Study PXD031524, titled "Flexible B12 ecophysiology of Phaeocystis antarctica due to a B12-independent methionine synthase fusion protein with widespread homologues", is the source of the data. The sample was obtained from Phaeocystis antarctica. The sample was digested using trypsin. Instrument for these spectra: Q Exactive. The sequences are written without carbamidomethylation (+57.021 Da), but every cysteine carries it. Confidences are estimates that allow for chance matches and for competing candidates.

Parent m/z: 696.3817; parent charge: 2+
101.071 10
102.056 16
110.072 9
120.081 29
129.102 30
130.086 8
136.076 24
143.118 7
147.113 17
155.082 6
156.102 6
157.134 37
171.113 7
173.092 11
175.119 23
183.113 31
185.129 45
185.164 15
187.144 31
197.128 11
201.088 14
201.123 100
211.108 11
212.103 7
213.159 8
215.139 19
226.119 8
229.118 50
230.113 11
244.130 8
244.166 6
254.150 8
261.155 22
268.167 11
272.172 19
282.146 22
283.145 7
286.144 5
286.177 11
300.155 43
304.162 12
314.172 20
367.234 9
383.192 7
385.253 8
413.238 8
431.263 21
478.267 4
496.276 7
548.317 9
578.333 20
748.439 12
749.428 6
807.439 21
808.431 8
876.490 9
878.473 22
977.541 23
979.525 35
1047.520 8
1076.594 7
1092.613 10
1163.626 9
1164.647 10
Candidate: EVALTATQFGLNK
Match probability: 0.99
Next best: none found
Formula: C62H102N16O20 | Calculated monoisotopic mass: 1390.7456 Da | Mass error: +2.3 ppm | Explained intensity: 61% | Neutral mass: 1390.749 Da
Annotation: Imm-Q (101.071); a1 (102.056); Imm-F (120.081); y1-H2O (129.102); y1-NH3 (130.086); int VA-CO (143.118); y1 (147.113); int TA-H2O (155.082); int VA (171.113); int TA (173.092); int LT-CO (187.144); int LT-H2O (197.128); a2 (201.123); b2-H2O (211.108); int TQ-H2O (212.103); int LT (215.139); b2 (229.118); int TQ (230.113); y2-NH3 (244.130); y2 (261.155); int ALT-H2O (268.167); b3-H2O (282.146); int ALT (286.177); b3 (300.155); b4 (413.238); y4 (431.263); b5-H2O (496.276); y5 (578.333); y7 (807.439); y8 (878.473); y9 (979.525); y10 (1092.613); y11 (1163.626)
Further peaks fit a co-eluting peptide: IAEVTQSIYIPR (2+), giving y1 (175.119); b2 (185.129); y2 (272.172); b3 (314.172); y4 (548.317); y6 (748.439); y7 (876.490); y8 (977.541)